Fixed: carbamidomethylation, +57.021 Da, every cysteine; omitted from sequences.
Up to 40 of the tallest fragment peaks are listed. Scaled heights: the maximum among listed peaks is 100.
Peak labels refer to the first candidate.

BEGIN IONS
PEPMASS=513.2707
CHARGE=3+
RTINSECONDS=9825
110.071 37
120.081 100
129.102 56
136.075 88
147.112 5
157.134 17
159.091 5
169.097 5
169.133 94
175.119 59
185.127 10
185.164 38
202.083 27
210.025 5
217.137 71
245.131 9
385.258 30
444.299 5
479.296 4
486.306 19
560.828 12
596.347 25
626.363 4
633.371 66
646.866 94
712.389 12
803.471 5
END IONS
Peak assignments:
mz,ion
175.119,y1 +R
385.258,y3 +PI
486.306,y4 +T
633.371,y5 +F
803.471,y7 +GI
202.083,b2 +SN
169.097,internal PA
120.081,F immonium
136.075,Y immonium
Peptide: SNPATYTGIFTPIR
Chance of being right: 45%
Runners-up: SNPATYTGLFTPIR (confidence 45%)
Leucine and isoleucine cannot be told apart here.

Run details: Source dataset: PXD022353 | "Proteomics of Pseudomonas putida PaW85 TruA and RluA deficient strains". The specimen is from Pseudomonas putida KT2440. Recorded for this sample: strain: PaW85 (KT2440 isogenic); material: whole cells; genotype: rluA deletion; medium: M9 glucose + casamino acids; time: mid-log phase. Digestion: trypsin. Recorded on LTQ Orbitrap XL.